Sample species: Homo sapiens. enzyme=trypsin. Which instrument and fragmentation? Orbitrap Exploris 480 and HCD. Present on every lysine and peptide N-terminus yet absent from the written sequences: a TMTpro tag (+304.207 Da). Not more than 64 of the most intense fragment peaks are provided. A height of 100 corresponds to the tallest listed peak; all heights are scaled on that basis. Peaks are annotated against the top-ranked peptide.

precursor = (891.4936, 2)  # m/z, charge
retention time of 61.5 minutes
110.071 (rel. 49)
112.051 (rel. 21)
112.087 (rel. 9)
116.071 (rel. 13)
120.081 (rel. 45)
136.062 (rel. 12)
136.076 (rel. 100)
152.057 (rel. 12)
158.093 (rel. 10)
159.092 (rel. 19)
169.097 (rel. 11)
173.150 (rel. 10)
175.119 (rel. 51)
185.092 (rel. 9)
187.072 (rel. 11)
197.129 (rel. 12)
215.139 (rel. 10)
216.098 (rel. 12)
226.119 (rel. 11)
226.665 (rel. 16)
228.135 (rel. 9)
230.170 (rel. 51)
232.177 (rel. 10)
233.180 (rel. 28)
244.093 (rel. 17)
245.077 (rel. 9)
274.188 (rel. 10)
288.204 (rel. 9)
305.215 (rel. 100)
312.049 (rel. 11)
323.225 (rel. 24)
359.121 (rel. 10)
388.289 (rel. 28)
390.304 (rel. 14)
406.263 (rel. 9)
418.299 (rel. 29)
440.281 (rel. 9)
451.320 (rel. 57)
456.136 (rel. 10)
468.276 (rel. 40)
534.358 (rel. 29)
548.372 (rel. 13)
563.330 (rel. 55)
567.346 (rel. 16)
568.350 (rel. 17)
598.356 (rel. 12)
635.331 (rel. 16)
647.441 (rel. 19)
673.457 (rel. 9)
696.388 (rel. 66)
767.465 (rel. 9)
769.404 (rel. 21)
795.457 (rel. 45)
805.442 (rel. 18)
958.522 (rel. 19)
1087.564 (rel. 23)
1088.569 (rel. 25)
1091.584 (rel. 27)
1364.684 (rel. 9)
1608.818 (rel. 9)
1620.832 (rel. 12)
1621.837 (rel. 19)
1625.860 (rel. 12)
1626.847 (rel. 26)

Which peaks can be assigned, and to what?
- 175.119: y1
- 288.204: y2
- 563.330: y4
- 1091.584: y9
- 1364.684: y12
- 418.299: b1
- 805.442: b5
- 158.093: y1-17
- 390.304: a1
- 548.372: a3
- 112.087: R-17 immonium
- 120.081: F immonium
- 305.215: whole tag

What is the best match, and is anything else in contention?
LASDNVSIDQFLR, 99%

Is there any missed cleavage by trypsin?
No site was missed.

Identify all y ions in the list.
y1, y2, y4, y9 and y12.